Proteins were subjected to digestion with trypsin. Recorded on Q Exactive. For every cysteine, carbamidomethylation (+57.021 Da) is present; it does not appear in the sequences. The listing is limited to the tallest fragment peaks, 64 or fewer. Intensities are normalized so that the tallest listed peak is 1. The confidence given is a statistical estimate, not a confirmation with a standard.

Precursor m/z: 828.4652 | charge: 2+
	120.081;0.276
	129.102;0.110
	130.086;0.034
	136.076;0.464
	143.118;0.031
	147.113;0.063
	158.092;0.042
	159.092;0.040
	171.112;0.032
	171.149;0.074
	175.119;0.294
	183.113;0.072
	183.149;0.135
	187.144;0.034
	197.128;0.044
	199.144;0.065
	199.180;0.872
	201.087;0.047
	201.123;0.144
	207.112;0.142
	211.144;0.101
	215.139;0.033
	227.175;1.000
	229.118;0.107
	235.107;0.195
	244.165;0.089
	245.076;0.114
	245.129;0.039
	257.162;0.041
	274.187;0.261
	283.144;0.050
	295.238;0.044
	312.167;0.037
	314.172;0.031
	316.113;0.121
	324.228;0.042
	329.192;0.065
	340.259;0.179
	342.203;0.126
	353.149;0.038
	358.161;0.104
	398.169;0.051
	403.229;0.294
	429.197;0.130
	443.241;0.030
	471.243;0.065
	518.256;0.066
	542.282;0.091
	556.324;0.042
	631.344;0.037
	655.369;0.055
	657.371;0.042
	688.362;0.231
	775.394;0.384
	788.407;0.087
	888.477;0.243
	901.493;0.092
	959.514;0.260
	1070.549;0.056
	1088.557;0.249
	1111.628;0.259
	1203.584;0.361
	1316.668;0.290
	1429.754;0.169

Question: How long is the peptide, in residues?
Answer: Length: 15 residues.

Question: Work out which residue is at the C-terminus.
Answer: Arginine, written R.

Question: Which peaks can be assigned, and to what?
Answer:
175.119  y1
274.187  y2
403.229  y3
518.256  y4
631.344  y5
688.362  y6
775.394  y7
888.477  y8
959.514  y9
1088.557  y10
1203.584  y11
1316.668  y12
1429.754  y13
227.175  b2
340.259  b3
158.092  y1-17
257.162  y2-17
1070.549  y10-18
199.180  a2
143.118  int(GL-28)
171.112  int(GL)
183.113  int(LS-18)
201.087  int(EA)
201.123  int(LS)
229.118  int(LD)
245.076  int(DE)
314.172  int(EAL)
316.113  int(DEA)
342.203  int(ILD)
358.161  int(LDE)
429.197  int(LDEA)
471.243  int(ILDE)

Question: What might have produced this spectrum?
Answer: IIILDEALSGLDEVR (prob. 99%)
Probable second peptide in the scan: AYYFPIIMTLNPGR (2+), giving b2 235.107, y3 329.192, b3 398.169, y6 657.371, y7 788.407, y8 901.493, y10 1111.628